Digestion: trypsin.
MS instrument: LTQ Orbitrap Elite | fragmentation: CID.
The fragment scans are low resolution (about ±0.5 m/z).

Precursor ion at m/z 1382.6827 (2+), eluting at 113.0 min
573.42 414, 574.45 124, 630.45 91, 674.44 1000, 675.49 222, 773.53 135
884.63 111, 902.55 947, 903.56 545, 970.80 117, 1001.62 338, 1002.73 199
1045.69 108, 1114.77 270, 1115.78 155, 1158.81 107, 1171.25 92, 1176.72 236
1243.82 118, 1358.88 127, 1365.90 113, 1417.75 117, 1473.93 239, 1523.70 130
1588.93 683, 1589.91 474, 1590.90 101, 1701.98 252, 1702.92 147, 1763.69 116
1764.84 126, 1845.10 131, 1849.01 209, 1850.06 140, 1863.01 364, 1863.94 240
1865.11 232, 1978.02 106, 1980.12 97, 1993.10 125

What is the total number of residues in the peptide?
Number of residues: 24.

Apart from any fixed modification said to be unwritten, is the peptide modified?
Nope.

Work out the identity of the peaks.
y5+ = 573.42 | y5+ isotope = 574.45 | b6+ or y6+ = 674.44 | y7+ = 773.53 | y8-H2O+ = 884.63 | y8+ = 902.55 | y8+ isotope = 903.56 | y9+ = 1001.62 | y9+ isotope = 1002.73 | b9-H2O+ = 1045.69 | y10+ = 1114.77 | y10+ isotope = 1115.78 | b10-H2O+ = 1158.81 | b10+ = 1176.72 | y11+ = 1243.82 | y12+ = 1358.88 | y13+ = 1473.93 | y14+ = 1588.93 | y14+ isotope = 1589.91 | y15+ = 1701.98 | y15+ isotope = 1702.92 | b16-H2O+ = 1845.10 | y16+ = 1849.01 | y16+ isotope = 1850.06 | b16+ = 1863.01 | b16+ isotope = 1863.94 | y17+ = 1978.02

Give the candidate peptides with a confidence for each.
1. MTLEQALEFIDDDELVEVTPTSIR, 99%

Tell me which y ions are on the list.
y5, y7, y8, y9, y10, y11, y12, y13, y14, y15, y16 and y17.

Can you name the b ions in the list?
b10 and b16.

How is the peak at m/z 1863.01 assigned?
The ion observed at m/z 1863.01 is b16+. It represents the first 16 residues (MTLEQALEFIDDDELV), charge 1+.

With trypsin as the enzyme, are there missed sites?
Zero.